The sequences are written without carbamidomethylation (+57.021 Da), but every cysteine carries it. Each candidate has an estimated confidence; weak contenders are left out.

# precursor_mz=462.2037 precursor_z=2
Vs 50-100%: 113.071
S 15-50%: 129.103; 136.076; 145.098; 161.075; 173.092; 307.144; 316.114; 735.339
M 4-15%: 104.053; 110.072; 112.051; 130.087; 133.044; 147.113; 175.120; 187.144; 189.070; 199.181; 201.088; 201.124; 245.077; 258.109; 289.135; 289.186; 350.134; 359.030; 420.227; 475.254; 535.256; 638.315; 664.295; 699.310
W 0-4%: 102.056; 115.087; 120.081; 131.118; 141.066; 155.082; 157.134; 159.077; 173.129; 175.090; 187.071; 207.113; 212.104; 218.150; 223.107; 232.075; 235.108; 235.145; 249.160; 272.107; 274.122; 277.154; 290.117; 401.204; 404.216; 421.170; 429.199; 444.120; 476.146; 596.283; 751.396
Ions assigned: 147.113 = y1 +K | 307.144 = y2 +C | 420.227 = y3 +I | 535.256 = y4 +D | 664.295 = y5 +E | 735.339 = y6 +A | 189.070 = b2 +GM | 129.103 = y1-H2O | 130.087 = y1-NH3 | 289.135 = y2-H2O | 290.117 = y2-NH3 | 161.075 = a2 | 316.114 = internal-AED | 429.199 = internal-AEDI | 102.056 = imm(E) | 104.053 = imm(M) | 133.044 = imm(C(cam))
Top candidate: GMAEDICK (confident)
Chemical formula: C36H62N10O14S2 | Precursor mass error: +4.3 ppm | Intensity explained: 39% | Cleavages seen: 6 of 7 | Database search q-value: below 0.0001
Likely also present: TALYADAAK, charge 2, m/z 462.25; its peaks: 173.092 = b2 | 218.150 = y2 | 289.186 = y3 | 404.216 = y4 | 475.254 = y5 | 638.315 = y6 | 751.396 = y7

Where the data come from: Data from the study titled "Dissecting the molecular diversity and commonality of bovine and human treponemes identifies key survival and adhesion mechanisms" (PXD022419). Sample conditions: material: cell pellet. Enzyme used for proteolysis: trypsin. Instrument of acquisition: Q Exactive.